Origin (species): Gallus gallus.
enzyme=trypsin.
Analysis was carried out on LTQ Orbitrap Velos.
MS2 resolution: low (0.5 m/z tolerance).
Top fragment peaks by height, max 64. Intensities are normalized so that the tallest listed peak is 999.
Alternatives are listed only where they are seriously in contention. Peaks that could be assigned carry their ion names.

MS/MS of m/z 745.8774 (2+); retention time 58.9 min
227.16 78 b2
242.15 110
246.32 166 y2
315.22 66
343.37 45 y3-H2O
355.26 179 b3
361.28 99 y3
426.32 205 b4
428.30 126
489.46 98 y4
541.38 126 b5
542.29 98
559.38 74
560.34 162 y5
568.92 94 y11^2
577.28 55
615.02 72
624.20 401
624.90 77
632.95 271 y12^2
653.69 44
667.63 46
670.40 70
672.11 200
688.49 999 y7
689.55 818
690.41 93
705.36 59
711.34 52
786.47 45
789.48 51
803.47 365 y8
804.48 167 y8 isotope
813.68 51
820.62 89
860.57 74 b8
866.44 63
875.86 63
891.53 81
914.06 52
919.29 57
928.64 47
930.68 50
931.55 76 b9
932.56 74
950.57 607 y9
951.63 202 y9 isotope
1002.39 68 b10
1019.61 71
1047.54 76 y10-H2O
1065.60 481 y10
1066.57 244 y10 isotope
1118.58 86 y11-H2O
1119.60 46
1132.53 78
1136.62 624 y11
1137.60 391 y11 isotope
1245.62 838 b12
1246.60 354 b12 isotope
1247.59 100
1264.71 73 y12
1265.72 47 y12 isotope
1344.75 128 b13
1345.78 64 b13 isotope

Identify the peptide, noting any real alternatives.
[+42.0106]-ALQADFDGAAKDVK (0.99)

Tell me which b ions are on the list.
b2, b3, b4, b5, b8, b9, b10, b12 and b13.

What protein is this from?
Acyl-CoA binding domain containing 7 (ACBD7, A0A8V0XGR1), residues 2 to 15.